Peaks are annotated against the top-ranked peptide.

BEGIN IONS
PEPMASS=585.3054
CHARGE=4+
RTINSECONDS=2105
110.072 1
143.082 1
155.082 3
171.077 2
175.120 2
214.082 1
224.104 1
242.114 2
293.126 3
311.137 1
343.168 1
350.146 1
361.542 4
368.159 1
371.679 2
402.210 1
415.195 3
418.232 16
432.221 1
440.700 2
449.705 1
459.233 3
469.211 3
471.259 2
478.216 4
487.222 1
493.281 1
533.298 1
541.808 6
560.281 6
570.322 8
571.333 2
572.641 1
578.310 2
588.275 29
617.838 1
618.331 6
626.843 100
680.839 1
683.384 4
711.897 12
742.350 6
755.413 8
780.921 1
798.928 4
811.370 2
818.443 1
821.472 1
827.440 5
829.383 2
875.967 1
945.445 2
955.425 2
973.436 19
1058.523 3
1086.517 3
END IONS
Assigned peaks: 175.120 is y1 +R; 432.221 is y4 +P(ox)GS; 493.281 is y10^2; 541.808 is y11^2 +P; 361.542 is y11^3; 570.322 is y12^2 +G; 626.843 is y13^2 +P(ox); 418.232 is y13^3; 683.384 is y14^2 +L; 711.897 is y15^2 +G; 755.413 is y16^2 +S; 798.928 is y17^2 +S; 827.440 is y18^2 +G; 875.967 is y19^2 +P; 402.210 is b4; 459.233 is b5 +G; 588.275 is b6 +E; 343.168 is b7^2 +P; 742.350 is b8 +G; 371.679 is b8^2; 829.383 is b9 +S; 415.195 is b9^2; 973.436 is b11 +SG; 487.222 is b11^2; 1086.517 is b12 +L; 533.298 is y11-NH3^2; 617.838 is y13-H2O^2; 618.331 is y13-NH3^2; 811.370 is b9-H2O; 449.705 is b10-H2O^2; 955.425 is b11-H2O; 478.216 is b11-H2O^2; 560.281 is a6; 945.445 is a11; 1058.523 is a12; 143.082 is internal P(ox)G-CO; 155.082 is internal PG; 171.077 is internal P(ox)G; 224.104 is internal PGS-H2O; 242.114 is internal PGS
Suggested sequence: RGSTGEPGSSGLP(ox)GPAGLRGVP(ox)GSR
Reliability: medium, 75%
Could also be: something unlisted (very low, 25%)

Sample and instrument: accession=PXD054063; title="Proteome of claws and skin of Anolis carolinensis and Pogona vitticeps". Species in the dataset: Anolis carolinensis and Pogona vitticeps. The sample: material: back skin. Enzyme used for proteolysis: trypsin. Fragmentation was carried out by HCD, with Orbitrap Exploris 480 as the instrument.